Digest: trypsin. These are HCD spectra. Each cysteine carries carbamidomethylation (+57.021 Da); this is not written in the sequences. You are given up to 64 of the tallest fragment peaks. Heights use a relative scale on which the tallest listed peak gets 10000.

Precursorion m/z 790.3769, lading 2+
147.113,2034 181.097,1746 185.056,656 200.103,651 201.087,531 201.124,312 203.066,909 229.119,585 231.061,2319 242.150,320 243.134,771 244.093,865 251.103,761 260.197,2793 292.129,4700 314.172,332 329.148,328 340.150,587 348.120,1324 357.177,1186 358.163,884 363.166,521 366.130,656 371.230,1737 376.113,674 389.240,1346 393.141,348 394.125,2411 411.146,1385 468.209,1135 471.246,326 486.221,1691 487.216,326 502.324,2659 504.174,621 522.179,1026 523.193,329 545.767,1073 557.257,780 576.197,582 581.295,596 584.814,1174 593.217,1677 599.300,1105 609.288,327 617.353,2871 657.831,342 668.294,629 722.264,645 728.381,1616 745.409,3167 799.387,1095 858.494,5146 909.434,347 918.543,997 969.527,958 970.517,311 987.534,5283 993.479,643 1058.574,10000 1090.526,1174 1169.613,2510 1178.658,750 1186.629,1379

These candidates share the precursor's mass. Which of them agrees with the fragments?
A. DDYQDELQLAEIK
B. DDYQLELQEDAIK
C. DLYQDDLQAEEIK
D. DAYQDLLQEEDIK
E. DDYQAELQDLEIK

E (DDYQAELQDLEIK).

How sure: 99%
Peak assignments:
mz,ion
1058.574,y9
987.534,y8
858.494,y7
292.129,internal YQ
745.409,y6
617.353,y5
260.197,y2
502.324,y4
1169.613,y10-NH3
394.125,b3
231.061,b2
147.113,y1
371.230,y3-H2O
486.221,internal ELQD
593.217,b5
728.381,y6-NH3
1186.629,y10
389.240,y3
357.177,internal LQD
584.814,y10-H2O(2+)
522.179,b4
969.527,y8-H2O
203.066,a2
358.163,internal DLE
244.093,internal QD
243.134,internal EL
376.113,b3-H2O
366.130,a3
200.103,internal QA
722.264,b6
504.174,b4-H2O
340.150,internal DLE-H2O
229.119,internal DL
576.197,b5-NH3
201.087,internal AE
363.166,internal YQA
314.172,internal AEL
329.148,internal QAE
471.246,internal DLEI
242.150,internal LQ
201.124,internal DL-CO
970.517,y8-NH3
Probably co-isolated: VLVLHGAIDPYVPPAEVDGFMK, 3+, precursor 789.75. Ions: b9 918.543, y9 993.479, y10 1090.526, b11 1178.658